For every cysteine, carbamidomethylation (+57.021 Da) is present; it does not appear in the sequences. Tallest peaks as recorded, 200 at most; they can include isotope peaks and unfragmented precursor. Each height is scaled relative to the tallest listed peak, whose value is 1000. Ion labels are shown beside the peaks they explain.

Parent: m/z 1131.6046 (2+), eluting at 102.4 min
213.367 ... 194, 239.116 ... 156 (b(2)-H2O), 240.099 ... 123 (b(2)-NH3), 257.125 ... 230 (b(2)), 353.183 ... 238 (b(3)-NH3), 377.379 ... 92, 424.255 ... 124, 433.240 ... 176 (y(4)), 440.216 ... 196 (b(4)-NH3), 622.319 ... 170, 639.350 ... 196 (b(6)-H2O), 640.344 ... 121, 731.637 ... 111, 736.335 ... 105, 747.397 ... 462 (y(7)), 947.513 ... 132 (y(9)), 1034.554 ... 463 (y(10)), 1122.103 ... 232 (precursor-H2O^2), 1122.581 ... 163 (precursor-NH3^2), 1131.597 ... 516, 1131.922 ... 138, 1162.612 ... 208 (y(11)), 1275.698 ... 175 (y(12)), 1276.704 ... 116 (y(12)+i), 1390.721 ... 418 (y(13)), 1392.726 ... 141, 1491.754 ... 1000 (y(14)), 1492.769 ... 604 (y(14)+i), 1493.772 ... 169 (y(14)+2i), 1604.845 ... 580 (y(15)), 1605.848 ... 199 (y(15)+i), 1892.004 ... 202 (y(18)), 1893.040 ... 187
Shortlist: {"QQLSSLITDLQSSISNLSQAK at M+1": "90%"}
PTMs: none
Calculated monoisotopic mass: 2260.1911 Da
Intensity explained: 77%
Bonds covered: 11 of 20
Protein match: Nuclear mitotic apparatus protein 1 (NUMA1, Q14980)
Position in protein: 462-482
Species: Homo sapiens
Observed mass: 2261.195 Da (M+1 peak)

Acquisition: organism=Homo sapiens. Digestion: trypsin. These are HCD spectra.